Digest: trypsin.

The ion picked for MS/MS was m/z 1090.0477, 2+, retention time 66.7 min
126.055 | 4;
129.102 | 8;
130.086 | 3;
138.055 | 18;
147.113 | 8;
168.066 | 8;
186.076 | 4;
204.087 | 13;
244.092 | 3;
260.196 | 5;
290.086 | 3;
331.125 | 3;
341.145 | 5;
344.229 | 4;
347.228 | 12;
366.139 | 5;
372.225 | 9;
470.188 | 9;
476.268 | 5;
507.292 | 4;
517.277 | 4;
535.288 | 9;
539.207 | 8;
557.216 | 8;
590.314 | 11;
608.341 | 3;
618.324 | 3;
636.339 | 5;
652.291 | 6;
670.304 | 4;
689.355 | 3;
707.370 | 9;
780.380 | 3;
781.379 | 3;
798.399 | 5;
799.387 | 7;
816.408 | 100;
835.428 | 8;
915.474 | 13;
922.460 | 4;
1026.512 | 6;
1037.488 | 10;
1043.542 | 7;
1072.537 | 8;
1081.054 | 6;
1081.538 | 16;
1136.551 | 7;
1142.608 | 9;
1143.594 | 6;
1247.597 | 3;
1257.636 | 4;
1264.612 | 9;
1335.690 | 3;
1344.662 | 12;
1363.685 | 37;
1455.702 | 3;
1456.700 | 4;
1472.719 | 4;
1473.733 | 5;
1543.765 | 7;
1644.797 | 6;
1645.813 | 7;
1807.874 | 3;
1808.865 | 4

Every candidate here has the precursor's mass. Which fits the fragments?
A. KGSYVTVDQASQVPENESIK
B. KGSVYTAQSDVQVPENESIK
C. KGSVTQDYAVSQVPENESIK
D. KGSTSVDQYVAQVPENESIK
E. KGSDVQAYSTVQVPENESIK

Final answer: B, KGSVYTAQSDVQVPENESIK. Matched b and y ions per candidate: 15 for A, 25 for B, 13 for C, 11 for D and 13 for E.

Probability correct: 99%
Marked peaks:
129.102  y1-H2O
130.086  y1-NH3
147.113  y1
244.092  internal EN
260.196  y2
331.125  internal QSD
341.145  internal PEN
344.229  a4
347.228  y3
372.225  b4
470.188  internal PENE
476.268  y4
507.292  a5
517.277  b5-H2O
535.288  b5
557.216  internal PENES
590.314  y5
608.341  a6
618.324  b6-H2O
636.339  b6
670.304  internal PENESI
689.355  b7-H2O
707.370  b7
798.399  y7-H2O
799.387  y7-NH3
816.408  y7
835.428  b8
915.474  y8
922.460  b9
1026.512  y9-NH3
1037.488  b10
1043.542  y9
1081.054  p-H2O²⁺
1081.538  p-NH3²⁺
1136.551  b11
1142.608  y10
1247.597  b12-NH3
1257.636  y11
1264.612  b12
1335.690  a13
1344.662  y12
1363.685  b13
1455.702  y13-NH3
1456.700  y13-NH3 iso1
1472.719  y13
1473.733  y13 iso1
1543.765  y14
1644.797  y15
1645.813  y15 iso1
1807.874  y16
1808.865  y16 iso1